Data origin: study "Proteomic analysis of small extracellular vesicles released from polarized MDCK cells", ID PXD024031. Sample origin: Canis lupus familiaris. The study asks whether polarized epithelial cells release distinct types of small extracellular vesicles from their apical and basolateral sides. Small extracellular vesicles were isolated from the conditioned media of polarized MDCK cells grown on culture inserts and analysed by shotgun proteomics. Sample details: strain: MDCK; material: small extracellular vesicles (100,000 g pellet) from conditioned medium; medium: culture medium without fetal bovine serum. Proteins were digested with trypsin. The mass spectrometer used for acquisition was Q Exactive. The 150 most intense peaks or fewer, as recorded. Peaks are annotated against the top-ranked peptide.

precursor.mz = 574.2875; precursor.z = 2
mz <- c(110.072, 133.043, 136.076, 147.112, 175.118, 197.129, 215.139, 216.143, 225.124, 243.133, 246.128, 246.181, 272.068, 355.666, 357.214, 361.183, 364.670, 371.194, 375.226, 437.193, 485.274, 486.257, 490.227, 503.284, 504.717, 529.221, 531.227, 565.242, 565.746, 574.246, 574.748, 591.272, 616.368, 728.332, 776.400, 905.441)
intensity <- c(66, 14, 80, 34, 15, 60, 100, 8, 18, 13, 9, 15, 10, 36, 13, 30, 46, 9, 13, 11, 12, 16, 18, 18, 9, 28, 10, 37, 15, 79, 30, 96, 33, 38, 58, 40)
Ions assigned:
mz,ion
147.112,y1
246.181,y2
375.226,y3
503.284,y4
616.368,y5
776.400,y6
905.441,y7
243.133,b2
357.214,y3-18
485.274,y4-18
486.257,y4-17
225.124,b2-18
215.139,a2
371.194,int IQE
531.227,int EC(cam)IQ
133.043,immonium C(cam)
216.143,a2 13C
First choice: ELEC(cam)IQEVK
Estimated probability: 99%
Elemental formula: C48H82N12O18S; Theoretical neutral mass: 1146.5591 Da; Error: +1.2 ppm; Matched intensity: 37%; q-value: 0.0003; From protein: GMP synthase [glutamine-hydrolyzing] (GMPS, A0A8C0T453); Position in protein: 328-336; Taxon: Canis lupus; Precursor neutral mass: 1146.560 Da; Order not fixed by the main ion series: E1-L2